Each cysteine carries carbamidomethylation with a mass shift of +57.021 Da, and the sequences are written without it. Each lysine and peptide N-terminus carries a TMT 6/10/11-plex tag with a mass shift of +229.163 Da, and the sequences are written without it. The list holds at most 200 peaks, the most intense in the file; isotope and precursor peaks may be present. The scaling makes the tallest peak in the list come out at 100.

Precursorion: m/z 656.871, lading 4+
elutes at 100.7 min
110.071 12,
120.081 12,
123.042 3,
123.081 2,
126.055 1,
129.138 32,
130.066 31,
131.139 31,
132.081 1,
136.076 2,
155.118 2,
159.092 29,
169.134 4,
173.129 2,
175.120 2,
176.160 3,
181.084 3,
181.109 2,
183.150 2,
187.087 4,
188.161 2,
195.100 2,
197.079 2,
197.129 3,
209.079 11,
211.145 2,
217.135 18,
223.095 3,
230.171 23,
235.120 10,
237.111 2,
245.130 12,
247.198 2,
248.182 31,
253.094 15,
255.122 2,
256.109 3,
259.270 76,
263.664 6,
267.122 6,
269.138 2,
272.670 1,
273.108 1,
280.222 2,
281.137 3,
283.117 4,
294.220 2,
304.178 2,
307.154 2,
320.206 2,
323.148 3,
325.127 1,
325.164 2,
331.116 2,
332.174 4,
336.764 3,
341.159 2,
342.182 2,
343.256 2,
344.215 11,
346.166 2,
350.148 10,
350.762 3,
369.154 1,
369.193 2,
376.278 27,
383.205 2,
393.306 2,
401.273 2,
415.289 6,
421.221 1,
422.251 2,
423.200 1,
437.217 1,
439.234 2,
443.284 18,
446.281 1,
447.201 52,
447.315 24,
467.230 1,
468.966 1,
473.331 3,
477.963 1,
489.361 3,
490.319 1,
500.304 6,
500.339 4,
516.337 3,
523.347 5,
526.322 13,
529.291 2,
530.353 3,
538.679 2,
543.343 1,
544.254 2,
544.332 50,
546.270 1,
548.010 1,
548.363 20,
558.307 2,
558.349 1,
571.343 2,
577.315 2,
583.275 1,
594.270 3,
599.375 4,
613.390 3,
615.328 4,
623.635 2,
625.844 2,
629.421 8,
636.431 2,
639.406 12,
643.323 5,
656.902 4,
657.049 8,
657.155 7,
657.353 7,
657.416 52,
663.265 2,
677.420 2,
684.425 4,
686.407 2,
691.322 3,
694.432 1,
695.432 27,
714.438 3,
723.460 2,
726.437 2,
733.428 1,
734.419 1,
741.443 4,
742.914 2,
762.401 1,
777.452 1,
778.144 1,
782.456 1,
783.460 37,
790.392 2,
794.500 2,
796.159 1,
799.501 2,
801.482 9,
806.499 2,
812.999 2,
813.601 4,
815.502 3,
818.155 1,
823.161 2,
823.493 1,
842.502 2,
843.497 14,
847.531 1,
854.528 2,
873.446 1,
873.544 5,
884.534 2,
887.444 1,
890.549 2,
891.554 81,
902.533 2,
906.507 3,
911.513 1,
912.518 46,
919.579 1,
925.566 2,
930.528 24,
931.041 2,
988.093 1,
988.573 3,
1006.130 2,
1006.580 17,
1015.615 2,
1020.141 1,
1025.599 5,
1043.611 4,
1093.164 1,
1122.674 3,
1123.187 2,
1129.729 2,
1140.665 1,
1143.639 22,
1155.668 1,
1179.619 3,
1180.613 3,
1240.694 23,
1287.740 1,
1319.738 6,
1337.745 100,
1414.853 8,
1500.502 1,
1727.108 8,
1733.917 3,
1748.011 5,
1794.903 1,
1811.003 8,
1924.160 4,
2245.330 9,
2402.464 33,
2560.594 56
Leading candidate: NVTIWSLPFPPHDPVFTAK [99%]
Calculated monoisotopic mass: 2623.4568 Da | Bonds covered: 17 of 18 | Protein: Probable ATP-dependent helicase YpvA (ypvA, P50831)
Peak labels: y10 at 1337.745, y6 at 891.554, int PPHD at 447.201, b3 at 544.332, b6-H2O at 912.518, reporter at 129.138, reporter at 131.139, Imm-W at 159.092, y1 at 376.278, y4 at 695.432, b6 at 930.528, y2 at 447.315, y9 at 1240.694, tag ion at 230.171, y8 at 1143.639, y3 at 548.363, int PF-CO at 217.135, b2 at 443.284, y7 at 1006.580, int HD at 253.094, b5 at 843.497, b3-H2O at 526.322, b4-H2O at 639.406, int PF at 245.130, Imm-H at 110.071, Imm-F at 120.081, b1 at 344.215, int PHD at 350.148, int PH at 235.120, y10-H2O at 1319.738, a2 at 415.289, y6-H2O at 873.544, b7-H2O at 1025.599, int PPHDPV at 643.323, b7 at 1043.611, int PPH at 332.174, int PV-CO at 169.134, b13 at 1733.917, a3 at 516.337, y3-H2O at 530.353, int PV at 197.129, int PFPPHD at 691.322, y7-H2O at 988.573, a5 at 815.502, y4-H2O at 677.420, y5 at 794.500, int PPHDP at 544.254, a6 at 902.533, int LP at 211.145, int LP-CO at 183.150, a7 at 1015.615, int PFPP at 439.234, int PFP at 342.182, y11(2+) at 742.914, int PHDPV at 546.270, y6(2+) at 446.281, b8 at 1140.665, b9 at 1287.740

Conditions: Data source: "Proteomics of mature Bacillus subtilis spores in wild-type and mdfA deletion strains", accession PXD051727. Organism: Bacillus subtilis PY79. Sample details: strain: PY79; material: mature spores; extract: high pH reversed-phase peptide fraction; fraction: 8. The sample was digested using trypsin. Which instrument? Orbitrap Fusion.